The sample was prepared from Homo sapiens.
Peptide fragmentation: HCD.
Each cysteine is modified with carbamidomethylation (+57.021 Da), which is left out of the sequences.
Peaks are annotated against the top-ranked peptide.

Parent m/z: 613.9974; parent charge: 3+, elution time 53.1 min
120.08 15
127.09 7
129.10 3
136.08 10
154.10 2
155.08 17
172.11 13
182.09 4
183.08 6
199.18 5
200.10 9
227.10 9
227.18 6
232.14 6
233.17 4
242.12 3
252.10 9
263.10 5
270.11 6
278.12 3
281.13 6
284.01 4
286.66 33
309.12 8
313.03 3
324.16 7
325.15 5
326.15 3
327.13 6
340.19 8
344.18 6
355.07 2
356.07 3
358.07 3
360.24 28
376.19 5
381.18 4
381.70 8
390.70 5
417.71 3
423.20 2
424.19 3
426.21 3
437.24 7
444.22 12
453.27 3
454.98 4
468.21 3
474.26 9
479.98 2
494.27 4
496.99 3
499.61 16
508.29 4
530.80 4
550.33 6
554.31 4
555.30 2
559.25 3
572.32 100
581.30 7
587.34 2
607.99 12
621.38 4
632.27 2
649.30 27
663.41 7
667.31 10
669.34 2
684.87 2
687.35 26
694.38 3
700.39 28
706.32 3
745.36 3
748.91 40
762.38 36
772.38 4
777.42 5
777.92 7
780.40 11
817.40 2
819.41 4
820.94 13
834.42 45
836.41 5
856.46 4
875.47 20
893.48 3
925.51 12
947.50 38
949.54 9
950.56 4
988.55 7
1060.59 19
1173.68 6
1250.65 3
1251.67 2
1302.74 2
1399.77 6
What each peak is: y3 = 360.24, y5 = 572.32, y5^2+ = 286.66, y6 = 687.35, y6^2+ = 344.18, y7 = 834.42, y7^2+ = 417.71, y8 = 947.50, y8^2+ = 474.26, y9 = 1060.59, y9^2+ = 530.80, y10 = 1173.68, y10^2+ = 587.34, y12 = 1399.77, y12^2+ = 700.39, y13^2+ = 748.91, y14^2+ = 777.42, y15^2+ = 820.94, y16^2+ = 856.46, b2 = 200.10, b7 = 667.31, b8 = 780.40, b9 = 893.48, y1-18 = 129.10, y5-18 = 554.31, y5-17 = 555.30, y6-18 = 669.34, y7-17 = 817.40, b2-18 = 182.09, b2-17 = 183.08, b3-17 = 270.11, b4-18 = 326.15, b4-17 = 327.13, b5-18 = 423.20, b5-17 = 424.19, b7-18 = 649.30, b8-18 = 762.38, b9-18 = 875.47, b10-18 = 988.55, b12-18 = 1250.65, a2 = 172.11, prec-18^3+ = 607.99, internal-GP-28 = 127.09, internal-GP = 155.08, internal-II-28 = 199.18, internal-PE = 227.10, internal-II = 227.18, internal-SGP = 242.12, internal-FD = 263.10, internal-PPE = 324.16, internal-PEI = 340.19, internal-LFD = 376.19, internal-GPPE = 381.18, internal-PDGR = 426.21, internal-PPEI = 437.24, internal-PEII = 453.27, internal-PPEII = 550.33, internal-PPEIIL = 663.41, Imm-F = 120.08, y14^2+ M+1 = 777.92
Candidate peptides: {"QASGPPEIILFDPDGRK": 0.99}
Modified residues: none | Bonds covered: 12 of 16 | Source protein: Calcium-activated chloride channel regulator 2 (CLCA2, Q9UQC9) | Taxon: Homo sapiens | Measured neutral mass: 1838.970 Da | Stretches of unproven order: P6-E7, P13-D14, G15-K17